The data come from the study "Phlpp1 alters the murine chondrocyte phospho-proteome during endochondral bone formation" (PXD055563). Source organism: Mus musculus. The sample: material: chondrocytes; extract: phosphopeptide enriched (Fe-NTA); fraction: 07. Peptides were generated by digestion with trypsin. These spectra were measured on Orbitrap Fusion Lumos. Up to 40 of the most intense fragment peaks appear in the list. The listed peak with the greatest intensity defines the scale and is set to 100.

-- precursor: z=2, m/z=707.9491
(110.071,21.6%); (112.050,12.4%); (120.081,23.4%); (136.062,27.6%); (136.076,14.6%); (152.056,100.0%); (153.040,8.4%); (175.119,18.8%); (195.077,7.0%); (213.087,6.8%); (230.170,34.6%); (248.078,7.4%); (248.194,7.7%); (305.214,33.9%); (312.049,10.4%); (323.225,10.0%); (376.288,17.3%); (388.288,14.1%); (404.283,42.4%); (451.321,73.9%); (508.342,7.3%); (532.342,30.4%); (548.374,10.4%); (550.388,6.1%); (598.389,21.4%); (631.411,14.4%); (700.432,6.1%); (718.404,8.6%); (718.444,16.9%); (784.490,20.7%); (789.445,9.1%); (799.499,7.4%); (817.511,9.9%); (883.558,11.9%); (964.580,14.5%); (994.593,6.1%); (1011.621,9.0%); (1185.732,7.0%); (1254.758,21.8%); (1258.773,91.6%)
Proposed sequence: (tmtpro)-VQVSVFK(tmtpro)
Confidence: confident
Other candidates: none found
PTMs: a TMTpro tag on the N-terminus and a TMTpro tag on K7
Chemical formula: C54[13C]14H113N11[15N]4O16
Precursor error: -0.3 ppm
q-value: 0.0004
From protein: Argininosuccinate synthase (Ass1, P16460)
Protein's organism: Mus musculus
Stretches of unproven order: none
Ion assignments: 120.081 (immonium F); 305.214 (tag ion); 376.288 (a1); 404.283 (b1); 451.321 (y1); 532.342 (b2); 598.389 (y2); 631.411 (b3); 700.432 (b4-H2O); 718.444 (b4); 784.490 (y4); 799.499 (b5-H2O); 817.511 (b5); 883.558 (y5); 964.580 (b6); 994.593 (y6-NH3); 1011.621 (y6)